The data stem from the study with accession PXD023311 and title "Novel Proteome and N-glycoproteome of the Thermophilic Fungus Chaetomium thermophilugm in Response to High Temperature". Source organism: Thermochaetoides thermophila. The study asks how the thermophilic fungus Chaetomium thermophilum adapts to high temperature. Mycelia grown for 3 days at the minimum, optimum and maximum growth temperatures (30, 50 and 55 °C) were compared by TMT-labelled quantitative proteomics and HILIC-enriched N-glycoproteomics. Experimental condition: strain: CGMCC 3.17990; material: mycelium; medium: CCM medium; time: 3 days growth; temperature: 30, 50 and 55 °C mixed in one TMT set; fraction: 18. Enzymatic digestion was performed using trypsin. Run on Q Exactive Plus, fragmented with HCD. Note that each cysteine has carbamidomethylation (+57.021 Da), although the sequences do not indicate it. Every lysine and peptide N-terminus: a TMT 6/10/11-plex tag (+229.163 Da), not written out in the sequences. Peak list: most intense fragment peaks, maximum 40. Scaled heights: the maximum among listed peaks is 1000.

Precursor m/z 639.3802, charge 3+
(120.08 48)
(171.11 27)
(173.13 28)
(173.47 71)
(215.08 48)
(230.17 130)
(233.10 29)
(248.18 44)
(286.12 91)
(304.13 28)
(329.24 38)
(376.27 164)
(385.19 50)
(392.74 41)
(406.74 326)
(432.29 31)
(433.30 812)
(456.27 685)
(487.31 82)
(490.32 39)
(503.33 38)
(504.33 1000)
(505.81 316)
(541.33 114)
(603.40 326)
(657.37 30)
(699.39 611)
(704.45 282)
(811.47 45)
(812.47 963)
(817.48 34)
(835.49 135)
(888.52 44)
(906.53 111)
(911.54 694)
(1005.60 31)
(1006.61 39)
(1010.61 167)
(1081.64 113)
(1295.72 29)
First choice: VASPDIVVAMTVAGK (0.99)
Modifications: only the fixed ones | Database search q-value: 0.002 | Protein match: Aconitate hydratase, mitochondrial (CTHT_0048840, G0SB45) | Location: 474-488
Peaks accounted for: {"171.11": "internal-VA", "215.08": "internal-MT-18", "230.17": "tag ion", "233.10": "internal-MT", "286.12": "internal-AMT-18", "304.13": "internal-AMT", "329.24": "b1", "376.27": "y1", "433.30": "y2", "487.31": "b3", "504.33": "y3", "603.40": "y4", "699.39": "b5", "704.45": "y5", "812.47": "b6", "817.48": "y6-18", "835.49": "y6", "888.52": "y7-18", "906.53": "y7", "911.54": "b7", "1005.60": "y8", "1010.61": "b8", "1081.64": "b9", "1295.72": "b11-18"}